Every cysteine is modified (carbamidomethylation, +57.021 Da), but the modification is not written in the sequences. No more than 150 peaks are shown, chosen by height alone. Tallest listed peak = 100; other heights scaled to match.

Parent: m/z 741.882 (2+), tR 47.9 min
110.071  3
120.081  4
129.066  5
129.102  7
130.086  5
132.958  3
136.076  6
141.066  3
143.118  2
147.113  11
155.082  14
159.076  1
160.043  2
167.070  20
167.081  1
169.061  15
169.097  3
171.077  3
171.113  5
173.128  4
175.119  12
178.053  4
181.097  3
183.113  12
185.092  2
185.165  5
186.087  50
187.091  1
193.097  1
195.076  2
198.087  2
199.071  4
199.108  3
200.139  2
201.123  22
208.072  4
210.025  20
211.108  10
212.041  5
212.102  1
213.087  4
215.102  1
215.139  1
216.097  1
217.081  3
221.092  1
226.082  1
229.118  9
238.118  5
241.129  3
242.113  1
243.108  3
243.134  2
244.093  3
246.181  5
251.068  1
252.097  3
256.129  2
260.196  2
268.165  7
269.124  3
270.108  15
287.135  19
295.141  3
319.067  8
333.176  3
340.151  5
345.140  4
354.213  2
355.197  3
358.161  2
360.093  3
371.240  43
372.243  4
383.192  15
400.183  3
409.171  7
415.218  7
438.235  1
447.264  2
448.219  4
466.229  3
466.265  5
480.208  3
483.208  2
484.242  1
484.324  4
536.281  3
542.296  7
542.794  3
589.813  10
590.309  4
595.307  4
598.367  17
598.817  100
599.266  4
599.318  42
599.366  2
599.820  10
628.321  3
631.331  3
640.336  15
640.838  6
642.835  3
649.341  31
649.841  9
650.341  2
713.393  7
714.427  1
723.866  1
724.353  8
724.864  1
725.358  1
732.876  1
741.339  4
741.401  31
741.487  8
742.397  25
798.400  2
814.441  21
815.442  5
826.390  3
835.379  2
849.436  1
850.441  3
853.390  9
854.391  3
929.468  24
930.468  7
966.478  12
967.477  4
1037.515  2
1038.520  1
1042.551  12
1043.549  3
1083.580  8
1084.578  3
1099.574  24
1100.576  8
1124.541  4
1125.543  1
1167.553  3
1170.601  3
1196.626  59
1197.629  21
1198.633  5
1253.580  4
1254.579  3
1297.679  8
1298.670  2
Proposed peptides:
  GQTPGLDTDNIPVR - 99%
Formula: C62H103N19O23
Calculated mass: 1481.7474 Da
Intensity explained: 63%
Backbone bonds with an ion: 11 of 13
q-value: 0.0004
Observed mass: 1481.749 Da
Residues the ladder does not order: G1-Q2, P12-V13
Fragment annotation: 143.12: int GL-CO, 155.08: int PG, 169.06: b2-NH3, 171.11: int GL, 175.12: y1, 181.10: int TP-H2O, 186.09: b2, 187.09: b2 isotope, 199.07: int DT-H2O, 199.11: int TP, 201.12: int LD-CO, 217.08: int DT, 229.12: int LD, 238.12: int TPG-H2O, 256.13: int TPG, 268.17: int PGL, 269.12: b3-H2O, 270.11: b3-NH3, 287.14: b3, 354.21: y3-NH3, 371.24: y3, 372.24: y3 isotope, 383.19: int PGLD, 484.24: int PGLDT, 484.32: y4, 536.28: b6-H2O, 589.81: y11-H2O 2+, 590.31: y11-H2O 2+ isotope, 598.37: y5, 598.82: y11 2+, 599.27: int PGLDTD, 599.32: y11 2+ isotope, 599.82: y11 2+ 2nd isotope, 640.34: y12-H2O 2+, 640.84: y12-H2O 2+ isotope, 649.34: y12 2+, 649.84: y12 2+ isotope, 650.34: y12 2+ 2nd isotope, 713.39: y6, 732.88: precursor-H2O 2+, 814.44: y7, 815.44: y7 isotope, 929.47: y8, 930.47: y8 isotope, 1042.55: y9, 1043.55: y9 isotope, 1099.57: y10, 1100.58: y10 isotope, 1196.63: y11, 1197.63: y11 isotope, 1198.63: y11 2nd isotope, 1297.68: y12

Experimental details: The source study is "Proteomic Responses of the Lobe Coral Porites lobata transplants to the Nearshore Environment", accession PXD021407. Sampled organism(s): Porites lobata. Sample details: material: coral fragment; extract: host S9 post-mitochondrial protein fraction, tryptic digest. Proteins were proteolysed with trypsin. Data were collected with HCD fragmentation on Q Exactive.